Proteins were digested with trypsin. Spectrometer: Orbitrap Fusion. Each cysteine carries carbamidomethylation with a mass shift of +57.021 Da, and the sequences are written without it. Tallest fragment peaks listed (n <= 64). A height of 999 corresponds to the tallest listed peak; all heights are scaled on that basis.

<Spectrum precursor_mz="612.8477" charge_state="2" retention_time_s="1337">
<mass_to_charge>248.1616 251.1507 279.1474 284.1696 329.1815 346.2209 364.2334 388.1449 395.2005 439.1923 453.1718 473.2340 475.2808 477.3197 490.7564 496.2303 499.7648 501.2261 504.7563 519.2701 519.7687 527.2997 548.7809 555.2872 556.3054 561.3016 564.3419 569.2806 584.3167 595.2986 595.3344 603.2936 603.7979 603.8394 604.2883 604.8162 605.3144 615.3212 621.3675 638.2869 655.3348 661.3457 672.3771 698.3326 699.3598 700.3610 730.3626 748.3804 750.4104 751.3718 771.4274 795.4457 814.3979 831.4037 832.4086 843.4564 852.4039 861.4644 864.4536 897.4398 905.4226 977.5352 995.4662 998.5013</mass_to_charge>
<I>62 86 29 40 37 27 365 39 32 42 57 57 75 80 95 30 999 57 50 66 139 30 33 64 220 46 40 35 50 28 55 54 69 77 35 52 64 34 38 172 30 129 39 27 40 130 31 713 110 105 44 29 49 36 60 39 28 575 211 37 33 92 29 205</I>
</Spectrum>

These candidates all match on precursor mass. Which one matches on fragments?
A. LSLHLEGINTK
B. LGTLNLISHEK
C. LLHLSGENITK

C, i.e. LLHLSGENITK.

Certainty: very strong, 99%
Marked peaks:
248.16: y2
251.15: int. LH
329.18: int. NIT
346.22: b3-H2O
364.23: b3
388.14: int. SGEN
395.20: int. HLSG
475.28: y4
477.32: b4
490.76: y9-H2O^2
499.76: y9^2
556.31: y10^2
564.34: b5
603.84: parent-H2O^2
621.37: b6
661.35: y6
730.36: y7-H2O
748.38: y7
750.41: b7
843.46: y8-H2O
861.46: y8
864.45: b8
977.54: b9